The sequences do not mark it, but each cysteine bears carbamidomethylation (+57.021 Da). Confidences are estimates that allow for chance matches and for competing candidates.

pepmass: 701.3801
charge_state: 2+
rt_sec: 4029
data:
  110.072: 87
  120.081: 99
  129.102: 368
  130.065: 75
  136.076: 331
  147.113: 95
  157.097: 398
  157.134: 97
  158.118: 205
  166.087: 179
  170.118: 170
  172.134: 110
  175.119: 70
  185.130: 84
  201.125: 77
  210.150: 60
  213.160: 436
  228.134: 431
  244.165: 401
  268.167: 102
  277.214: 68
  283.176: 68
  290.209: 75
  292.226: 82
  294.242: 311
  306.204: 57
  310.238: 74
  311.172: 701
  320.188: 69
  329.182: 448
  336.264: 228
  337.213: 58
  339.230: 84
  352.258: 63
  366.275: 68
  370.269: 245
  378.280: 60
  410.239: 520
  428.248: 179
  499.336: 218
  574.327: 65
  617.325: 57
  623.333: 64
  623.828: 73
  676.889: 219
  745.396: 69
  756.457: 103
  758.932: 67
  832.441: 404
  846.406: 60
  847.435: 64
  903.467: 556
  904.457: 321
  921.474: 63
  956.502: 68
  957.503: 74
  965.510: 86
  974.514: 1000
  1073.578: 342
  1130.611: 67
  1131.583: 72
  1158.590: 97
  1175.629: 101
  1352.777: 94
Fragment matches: y1 147.113, y2 244.165, y4 499.336, y6 745.396, y7 832.441, y8 903.467, y9 974.514, y10 1073.578, y12(2+) 623.333, b1 157.097, b2 228.134, b3 329.182, b4 428.248, b11 1158.590, y9-H2O 956.502, b3-H2O 311.172, b4-H2O 410.239, a1 129.102, int(TV) 201.125, y9-H2O 13C 957.503
Best hit: [Carbamyl]-LATVAASMDRVPK
Posterior probability: 99%
Elemental formula: C59H104N18O19S
Calculated monoisotopic mass: 1400.7446 Da
Explained intensity: 55%
Bonds covered: 10 of 12
Protein match: Enhancer of polycomb homolog 2 (EPC2, Q52LR7)
Protein positions: 760-772

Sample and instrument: Taxonomy: Homo sapiens. Sample details: strain: U2OS; treatment: hydroxyurea; time: 24 h; extract: His10-SUMO-2 conjugate purification (denaturing). Digestion was done with trypsin. Fragmentation was carried out by HCD.